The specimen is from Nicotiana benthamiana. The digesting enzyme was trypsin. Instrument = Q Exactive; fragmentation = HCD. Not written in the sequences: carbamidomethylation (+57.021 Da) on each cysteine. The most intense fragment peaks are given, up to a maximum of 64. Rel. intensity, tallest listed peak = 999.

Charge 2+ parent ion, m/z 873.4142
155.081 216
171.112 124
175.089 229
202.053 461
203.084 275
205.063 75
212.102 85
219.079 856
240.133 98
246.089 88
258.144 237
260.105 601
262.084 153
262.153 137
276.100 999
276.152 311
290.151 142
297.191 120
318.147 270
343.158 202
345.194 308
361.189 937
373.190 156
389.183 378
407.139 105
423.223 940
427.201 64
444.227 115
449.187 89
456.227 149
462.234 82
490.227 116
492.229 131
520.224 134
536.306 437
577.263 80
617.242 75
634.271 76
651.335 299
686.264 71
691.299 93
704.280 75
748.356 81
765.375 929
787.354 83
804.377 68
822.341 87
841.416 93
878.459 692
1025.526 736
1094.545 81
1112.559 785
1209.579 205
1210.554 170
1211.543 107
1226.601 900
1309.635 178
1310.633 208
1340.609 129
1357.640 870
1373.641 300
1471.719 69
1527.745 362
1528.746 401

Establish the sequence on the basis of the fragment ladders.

Precursor m/z 873.4142, charge 2+, neutral mass 1744.814 Da.

y ions, from the C-terminus, starting at water plus a proton (19.018):
y2 276.152: +257.134 = possibly A + W, or E + K, or R + T (order not shown)
y3 423.223: +147.071 = F
y4 536.306: +113.083 = L/I
y5 651.335: +115.029 = D
y6 765.375: +114.040 = N
y7 878.459: +113.084 = L/I
y8 1025.526: +147.067 = F
y9 1112.559: +87.033 = S
y10 1226.601: +114.042 = N
y11 1357.640: +131.039 = M
y13 1527.745: +170.105 = possibly A + V, or G + L/I (order not shown)
Delta mass, final y ion to intact peptide (MH+): 218.08 = possibly A + M(+15.99), or M + S (order not shown)

Beginning at a proton (1.007), read the b ions from the N-terminus:
b2 219.079: +218.072 = possibly A + M(+15.99), or M + S (order not shown)
b3 276.100: +57.021 = G
b4 389.183: +113.083 = L/I
b5 520.224: +131.041 = M
b6 634.271: +114.047 = N

Sequence with mass gaps: [218.072]GLMNSFLNDLF[257.134]. Any L could be I.

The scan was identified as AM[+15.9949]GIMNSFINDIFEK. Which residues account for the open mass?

218.072 Da is AM[+15.9949], whose residues add up to 218.073.
257.134 Da is EK, whose residues add up to 257.138.
Peptide mass: 1744.816 Da (calculated).

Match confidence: 99%
Peak assignments:
ion	m/z
y2	276.152
y3	423.223
y4	536.306
y5	651.335
y6	765.375
y7	878.459
y8	1025.526
y9	1112.559
y10	1226.601
y11	1357.640
y13	1527.745
b2	219.079
b3	276.100
b4	389.183
b5	520.224
b6	634.271
y2-H2O	258.144
y9-H2O	1094.545
y10-NH3	1209.579
y11-NH3	1340.609
b2-CH4SO	155.081
b3-CH4SO	212.102
b5-CH4SO	456.227
b6-NH3	617.242
a4	361.189
a5	492.229
precursor-CH4SO 2+	841.416
internal-GI	171.112
internal-M[+15.9949]G	205.063
internal-MN	246.089
internal-M[+15.9949]GI	318.147
internal-IND	343.158
internal-M[+15.9949]GIM	449.187
internal-NSFI	462.234
internal-FIND	490.227
y13 isotope	1528.746